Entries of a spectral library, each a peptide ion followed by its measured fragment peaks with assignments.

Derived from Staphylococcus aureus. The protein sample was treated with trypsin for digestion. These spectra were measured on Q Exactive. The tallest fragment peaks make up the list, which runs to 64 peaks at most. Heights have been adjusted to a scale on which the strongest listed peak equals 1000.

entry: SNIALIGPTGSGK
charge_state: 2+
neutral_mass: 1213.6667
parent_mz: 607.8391
msms:
- [136.0754, 43]
- [145.0969, 45]
- [155.0812, 50, "internal GP"]
- [157.1333, 45]
- [171.1488, 195]
- [173.0920, 47]
- [185.1280, 84]
- [199.1436, 80]
- [202.0818, 467, "b_2+"]
- [212.1026, 72]
- [226.1180, 37]
- [230.1136, 78]
- [232.1400, 56]
- [242.1492, 38]
- [261.1550, 77]
- [273.1550, 55, "y_3-H2O+"]
- [287.1704, 62, "a_3+"]
- [288.2029, 41]
- [298.2123, 38, "internal IAL"]
- [299.1712, 38, "internal NIA"]
- [301.1500, 98]
- [315.1652, 320, "b_3+"]
- [348.1860, 64, "y_4+"]
- [360.2232, 73]
- [368.1928, 65, "b_4-H2O+"]
- [386.2025, 271, "b_4+"]
- [392.1804, 41]
- [442.1606, 54]
- [454.2658, 76]
- [471.2920, 75]
- [482.2604, 75, "b_5-NH3+"]
- [499.2942, 221]
- [513.9182, 60]
- [523.2867, 104]
- [546.2870, 290, "y_6+"]
- [570.7845, 47]
- [585.2988, 110, "y_7-H2O+"]
- [587.3519, 50]
- [600.3441, 162]
- [603.3083, 1000, "y_7+"]
- [638.3126, 145]
- [678.3259, 57]
- [698.3814, 55, "y_8-H2O+"]
- [712.8360, 43]
- [716.3918, 675, "y_8+"]
- [721.8429, 147]
- [770.3716, 183]
- [770.4503, 115]
- [801.3751, 312]
- [829.4760, 447, "y_9+"]
- [853.4500, 66]
- [885.4780, 80]
- [886.4804, 223]
- [900.5127, 590, "y_10+"]
- [914.4608, 200]
- [985.4977, 49]
- [997.5148, 89]
- [1013.5975, 71, "y_11+"]
- [1014.5187, 88]
- [1015.5223, 572]
- [1039.5101, 57]
- [1042.5233, 187]
- [1114.5865, 43]
- [1140.5593, 50]
Chance of being right: 99%